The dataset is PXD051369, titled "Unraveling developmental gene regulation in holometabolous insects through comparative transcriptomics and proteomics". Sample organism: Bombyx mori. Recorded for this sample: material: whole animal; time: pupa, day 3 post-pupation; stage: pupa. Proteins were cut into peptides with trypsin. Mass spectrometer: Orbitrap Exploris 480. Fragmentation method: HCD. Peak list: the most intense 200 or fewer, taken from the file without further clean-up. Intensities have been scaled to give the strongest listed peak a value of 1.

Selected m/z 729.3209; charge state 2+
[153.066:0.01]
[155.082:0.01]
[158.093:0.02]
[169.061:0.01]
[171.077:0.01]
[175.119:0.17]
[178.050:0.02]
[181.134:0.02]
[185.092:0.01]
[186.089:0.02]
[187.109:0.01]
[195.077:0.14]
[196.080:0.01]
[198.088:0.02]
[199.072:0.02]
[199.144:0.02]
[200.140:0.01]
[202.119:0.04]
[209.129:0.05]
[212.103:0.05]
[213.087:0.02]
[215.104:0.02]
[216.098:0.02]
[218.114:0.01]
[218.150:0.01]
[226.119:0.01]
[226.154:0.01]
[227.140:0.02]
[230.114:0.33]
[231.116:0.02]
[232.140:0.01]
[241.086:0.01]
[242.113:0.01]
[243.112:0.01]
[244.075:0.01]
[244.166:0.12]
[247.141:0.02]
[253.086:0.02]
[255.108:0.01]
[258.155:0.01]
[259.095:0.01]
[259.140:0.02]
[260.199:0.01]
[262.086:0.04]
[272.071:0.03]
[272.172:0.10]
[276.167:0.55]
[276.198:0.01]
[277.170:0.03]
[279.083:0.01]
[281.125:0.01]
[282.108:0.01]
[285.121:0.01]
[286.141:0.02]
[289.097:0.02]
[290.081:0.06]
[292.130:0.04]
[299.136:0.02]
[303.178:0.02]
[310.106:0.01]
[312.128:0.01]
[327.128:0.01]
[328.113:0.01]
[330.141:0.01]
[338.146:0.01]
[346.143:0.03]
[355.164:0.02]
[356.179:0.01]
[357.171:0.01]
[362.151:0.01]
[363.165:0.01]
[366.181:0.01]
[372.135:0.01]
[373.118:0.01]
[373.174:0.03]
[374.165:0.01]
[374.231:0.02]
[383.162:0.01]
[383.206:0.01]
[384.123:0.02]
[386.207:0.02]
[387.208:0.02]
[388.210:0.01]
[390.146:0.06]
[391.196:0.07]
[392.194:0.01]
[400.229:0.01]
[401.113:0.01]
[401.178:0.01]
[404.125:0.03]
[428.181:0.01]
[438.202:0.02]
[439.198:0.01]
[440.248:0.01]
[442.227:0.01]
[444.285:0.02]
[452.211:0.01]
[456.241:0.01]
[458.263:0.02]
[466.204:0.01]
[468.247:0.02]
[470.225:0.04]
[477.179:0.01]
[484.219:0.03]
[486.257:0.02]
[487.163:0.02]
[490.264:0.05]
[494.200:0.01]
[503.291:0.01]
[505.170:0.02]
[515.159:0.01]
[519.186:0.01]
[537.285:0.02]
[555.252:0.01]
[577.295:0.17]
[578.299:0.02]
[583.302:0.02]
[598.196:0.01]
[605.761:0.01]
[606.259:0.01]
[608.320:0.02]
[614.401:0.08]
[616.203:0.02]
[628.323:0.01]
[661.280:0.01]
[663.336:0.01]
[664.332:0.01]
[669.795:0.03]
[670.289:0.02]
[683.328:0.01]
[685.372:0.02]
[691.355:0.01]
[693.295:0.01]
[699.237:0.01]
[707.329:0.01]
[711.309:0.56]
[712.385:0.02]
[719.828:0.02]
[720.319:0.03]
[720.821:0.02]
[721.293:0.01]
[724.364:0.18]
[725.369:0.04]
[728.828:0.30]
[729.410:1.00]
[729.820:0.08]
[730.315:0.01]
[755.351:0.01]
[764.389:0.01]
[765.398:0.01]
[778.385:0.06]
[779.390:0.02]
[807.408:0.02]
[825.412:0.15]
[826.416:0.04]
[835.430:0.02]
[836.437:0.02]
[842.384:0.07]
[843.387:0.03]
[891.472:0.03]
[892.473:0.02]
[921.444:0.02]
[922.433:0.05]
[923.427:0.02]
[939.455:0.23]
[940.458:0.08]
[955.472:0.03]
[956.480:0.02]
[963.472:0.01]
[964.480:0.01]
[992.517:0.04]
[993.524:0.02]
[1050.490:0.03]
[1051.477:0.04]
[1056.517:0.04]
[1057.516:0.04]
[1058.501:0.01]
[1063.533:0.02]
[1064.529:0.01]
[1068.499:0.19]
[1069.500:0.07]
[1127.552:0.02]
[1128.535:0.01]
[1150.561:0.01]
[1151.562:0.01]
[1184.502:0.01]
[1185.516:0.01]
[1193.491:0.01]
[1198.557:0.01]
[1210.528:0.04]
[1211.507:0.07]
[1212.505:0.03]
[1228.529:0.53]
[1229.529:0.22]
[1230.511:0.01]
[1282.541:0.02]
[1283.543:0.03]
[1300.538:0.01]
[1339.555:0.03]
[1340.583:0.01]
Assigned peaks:
y1 +R: 175.119
y2 +T: 276.167
y3 +D: 391.196
y4 +V: 490.264
y5 +S: 577.295
y6 +F: 724.364
y7 +T: 825.412
y8 +N: 939.455
y9 +E: 1068.499
y10 +C(cam): 1228.529
b2 +TQ: 230.114
b3 +C(cam): 390.146
b4 +E: 519.186
y1-NH3: 158.093
y2-H2O: 258.155
y2-NH3: 259.140
y3-NH3: 374.165
y7-H2O: 807.408
y8-H2O: 921.444
y8-NH3: 922.433
y9-H2O: 1050.490
y9-NH3: 1051.477
y10-H2O: 1210.528
y10-NH3: 1211.507
y10-H2O++: 605.761
y10-NH3++: 606.259
y11-NH3: 1339.555
y11-H2O++: 669.795
b2-H2O: 212.103
b2-NH3: 213.087
b3-H2O: 372.135
b3-NH3: 373.118
b5-NH3: 616.203
a2: 202.119
a3: 362.151
precursor-H2O++: 720.319
int(SV): 187.109
int(NT-H2O): 198.088
int(VD): 215.104
int(NT): 216.098
int(C(cam)E-CO): 262.086
int(C(cam)E-H2O): 272.071
int(QC(cam)): 289.097
int(C(cam)E): 290.081
int(NTF): 363.165
int(C(cam)EN): 404.125
int(C(cam)ENT): 505.170
b2 isotope: 231.116
y2 isotope: 277.170
y5 isotope: 578.299
precursor-H2O++ isotope: 720.821
y6 isotope: 725.369
y7 isotope: 826.416
y8 isotope: 940.458
y9 isotope: 1069.500
y10-NH3 isotope: 1212.505
y10 isotope: 1229.529
Likeliest peptide: TQC(cam)ENTFSVDTR (99%)
Mods: carbamidomethylation on C3; Theoretical neutral mass: 1456.6253 Da; Precursor error: +1.4 ppm; Matched intensity: 48%; Bonds covered: 10 of 11; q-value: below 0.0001; Neutral mass: 1456.627 Da
Looks chimeric with: AGGGSATLSM(ox)AYAGAR (2+), giving b3 186.089, y3 303.178, b5 330.141, b6 401.178, y6 608.320, y7 755.351, y8 842.384, y9 955.472, y10 1056.517, y11 1127.552